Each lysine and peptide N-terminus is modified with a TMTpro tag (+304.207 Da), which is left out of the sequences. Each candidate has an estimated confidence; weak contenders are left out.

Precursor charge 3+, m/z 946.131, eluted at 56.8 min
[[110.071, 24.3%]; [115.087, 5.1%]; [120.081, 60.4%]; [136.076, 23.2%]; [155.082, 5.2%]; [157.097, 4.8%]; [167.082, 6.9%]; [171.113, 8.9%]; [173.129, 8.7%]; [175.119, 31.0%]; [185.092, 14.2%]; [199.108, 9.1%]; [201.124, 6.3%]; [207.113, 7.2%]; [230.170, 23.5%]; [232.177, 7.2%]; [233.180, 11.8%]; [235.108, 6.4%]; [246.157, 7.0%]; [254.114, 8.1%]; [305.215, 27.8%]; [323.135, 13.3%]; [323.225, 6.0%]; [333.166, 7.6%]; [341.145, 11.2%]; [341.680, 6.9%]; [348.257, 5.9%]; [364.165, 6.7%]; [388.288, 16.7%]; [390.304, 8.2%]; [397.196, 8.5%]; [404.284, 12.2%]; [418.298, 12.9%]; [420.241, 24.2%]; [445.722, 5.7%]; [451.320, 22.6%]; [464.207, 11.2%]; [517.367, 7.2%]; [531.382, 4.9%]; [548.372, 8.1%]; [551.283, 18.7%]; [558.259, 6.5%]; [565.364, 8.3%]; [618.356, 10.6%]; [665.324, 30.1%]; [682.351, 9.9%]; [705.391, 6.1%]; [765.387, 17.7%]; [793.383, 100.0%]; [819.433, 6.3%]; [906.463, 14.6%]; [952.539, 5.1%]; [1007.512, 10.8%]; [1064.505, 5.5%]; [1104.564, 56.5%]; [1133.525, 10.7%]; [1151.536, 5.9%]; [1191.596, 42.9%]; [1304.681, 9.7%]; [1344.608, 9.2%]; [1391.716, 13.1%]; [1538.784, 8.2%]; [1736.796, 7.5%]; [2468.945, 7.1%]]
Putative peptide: DMNQPSSSFFSISPTSNSSATIAR, 99%
Modified residues: only the fixed ones | Formula: C114[13C]7H191N31[15N]2O43S | Theoretical neutral mass: 2835.3670 Da | Organism: Homo sapiens | Precursor neutral mass: 2835.371 Da | Order not fixed by the main ion series: P5-S7, S19-I22
Peak assignments:
120.08	imm F
157.10	internal PS-CO
167.08	internal PS-H2O
171.11	internal PT-CO
173.13	internal SI-CO
175.12	y_1
185.09	internal PS
199.11	internal PT
201.12	internal SI
207.11	internal SF-CO
235.11	internal SF
246.16	y_2
305.22	whole tag
420.24	b_1
551.28	b_2
618.36	y_6
665.32	b_3
705.39	y_7
765.39	a_4
793.38	b_4
819.43	y_8
906.46	y_9
1007.51	y_10
1064.51	b_7
1104.56	y_11
1133.53	b_8-H2O
1151.54	b_8
1191.60	y_12
1304.68	y_13
1391.72	y_14
1538.78	y_15

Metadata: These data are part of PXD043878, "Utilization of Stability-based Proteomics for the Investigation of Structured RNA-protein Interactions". The sample was prepared from Homo sapiens. Experimental condition: strain: LNCaP; material: nuclear lysate. Proteolytic enzyme: trypsin. Instrument and fragmentation method: Orbitrap Exploris 480, HCD.